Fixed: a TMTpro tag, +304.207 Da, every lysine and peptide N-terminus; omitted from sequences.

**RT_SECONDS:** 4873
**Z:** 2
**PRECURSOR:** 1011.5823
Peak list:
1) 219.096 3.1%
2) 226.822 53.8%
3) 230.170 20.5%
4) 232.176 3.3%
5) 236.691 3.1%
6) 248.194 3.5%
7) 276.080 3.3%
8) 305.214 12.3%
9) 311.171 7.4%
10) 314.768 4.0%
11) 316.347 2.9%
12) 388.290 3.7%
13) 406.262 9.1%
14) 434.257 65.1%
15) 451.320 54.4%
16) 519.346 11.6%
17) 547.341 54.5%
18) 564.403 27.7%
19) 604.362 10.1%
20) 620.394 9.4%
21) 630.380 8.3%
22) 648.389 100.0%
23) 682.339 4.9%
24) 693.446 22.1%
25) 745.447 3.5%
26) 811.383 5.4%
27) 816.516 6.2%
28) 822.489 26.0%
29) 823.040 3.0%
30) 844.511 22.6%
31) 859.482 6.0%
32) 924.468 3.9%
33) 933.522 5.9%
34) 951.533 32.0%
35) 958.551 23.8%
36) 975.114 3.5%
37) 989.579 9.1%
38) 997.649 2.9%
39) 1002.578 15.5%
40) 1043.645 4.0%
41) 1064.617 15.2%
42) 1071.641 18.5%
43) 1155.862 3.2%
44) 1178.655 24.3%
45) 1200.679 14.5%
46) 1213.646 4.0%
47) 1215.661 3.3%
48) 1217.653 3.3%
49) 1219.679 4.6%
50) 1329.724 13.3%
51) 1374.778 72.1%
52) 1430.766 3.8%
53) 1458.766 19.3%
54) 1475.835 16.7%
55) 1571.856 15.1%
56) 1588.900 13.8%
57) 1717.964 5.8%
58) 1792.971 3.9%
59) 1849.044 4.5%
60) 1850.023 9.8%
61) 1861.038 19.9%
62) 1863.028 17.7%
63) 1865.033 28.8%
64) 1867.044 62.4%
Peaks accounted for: y1 +K at 451.320, y2 +L at 564.403, y3 +E at 693.446, y4 +E at 822.489, y5 +E at 951.533, y6 +I at 1064.617, y7 +N at 1178.655, y9 +PV at 1374.778, y10 +T at 1475.835, y11 +I at 1588.900, b1 +E at 434.257, b2 +I at 547.341, b3 +T at 648.389, b4 +P at 745.447, b5 +V at 844.511, b6 +N at 958.551, b7 +I at 1071.641, b8 +E at 1200.679, b9 +E at 1329.724, b10 +E at 1458.766, b11 +L at 1571.856, y5-H2O at 933.522, b3-H2O at 630.380, a1 at 406.262, a2 at 519.346, a3 at 620.394, a5 at 816.516, a7 at 1043.645, a10 at 1430.766, parent-H2O²⁺ at 1002.578, int PVN at 311.171, int PVNIEE at 682.339, intact tag at 305.214
Peptide call: EITPVNIEEELK, very high
Monoisotopic mass: 2021.1542 Da | Precursor error: -2.0 ppm | Neutral mass: 2021.150 Da | Order not fixed by the main ion series: none

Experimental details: enzyme=trypsin. Spectra from Orbitrap Fusion Lumos.